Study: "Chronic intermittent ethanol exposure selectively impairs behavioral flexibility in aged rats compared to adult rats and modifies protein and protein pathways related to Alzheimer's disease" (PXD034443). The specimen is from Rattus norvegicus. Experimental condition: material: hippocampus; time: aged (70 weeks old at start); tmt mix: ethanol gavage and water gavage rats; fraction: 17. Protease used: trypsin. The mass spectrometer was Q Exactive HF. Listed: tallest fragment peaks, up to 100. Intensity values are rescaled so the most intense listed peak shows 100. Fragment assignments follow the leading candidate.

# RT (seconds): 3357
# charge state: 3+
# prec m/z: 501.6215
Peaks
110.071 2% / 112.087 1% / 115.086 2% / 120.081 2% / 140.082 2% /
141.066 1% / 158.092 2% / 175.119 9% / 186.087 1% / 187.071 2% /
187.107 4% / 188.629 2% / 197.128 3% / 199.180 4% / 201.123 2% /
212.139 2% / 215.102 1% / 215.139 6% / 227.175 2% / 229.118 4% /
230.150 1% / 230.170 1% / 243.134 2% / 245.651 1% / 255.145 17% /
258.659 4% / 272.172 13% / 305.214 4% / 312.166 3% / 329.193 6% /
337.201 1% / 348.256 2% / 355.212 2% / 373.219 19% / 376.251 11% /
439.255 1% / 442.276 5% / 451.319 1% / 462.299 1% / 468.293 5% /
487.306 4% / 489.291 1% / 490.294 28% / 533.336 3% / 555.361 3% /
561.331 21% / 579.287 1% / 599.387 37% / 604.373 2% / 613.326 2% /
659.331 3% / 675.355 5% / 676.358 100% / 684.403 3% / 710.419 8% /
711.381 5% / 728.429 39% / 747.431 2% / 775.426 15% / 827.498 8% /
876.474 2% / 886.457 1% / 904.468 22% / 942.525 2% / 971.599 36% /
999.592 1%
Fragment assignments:
y1 175.119
y2 272.172
y3 373.219
y5 599.387
y6 728.429
y7 827.498
y8 942.525
b1 376.251
b2 490.294
b3 561.331
b4 676.358
b5 775.426
b6 904.468
y1-17 158.092
y2-17 255.145
y3-18 355.212
y4-18 468.293
y6-18 710.419
b4-17 659.331
b6-18 886.457
a1 348.256
a2 462.299
a3 533.336
a5 747.431
a6 876.474
internal NA 186.087
internal AD 187.071
internal DV-28 187.107
internal IT-18 197.128
internal II-28 199.180
internal VE-28 201.123
internal DV 215.102
internal IT 215.139
internal II 227.175
internal VE 229.118
internal EI 243.134
Imm-R-17 112.087
whole tag 305.214
Proposed sequence: (tmtpro)-ANADVEIITPR
Probability correct: 0.99
Chemical formula: C59[13C]7H112N16[15N]2O21
Calculated mass: 1501.8425 Da
Mass error: +0.1 ppm
Intensity explained: 80%
Bond coverage: 9 of 10
From protein: Phospholipid phosphatase-related protein type 4 (Plppr4, Q7TMB7)
Location: 393-403
Taxon: Rattus norvegicus
Observed mass: 1501.843 Da
Residues whose order the peaks leave open: none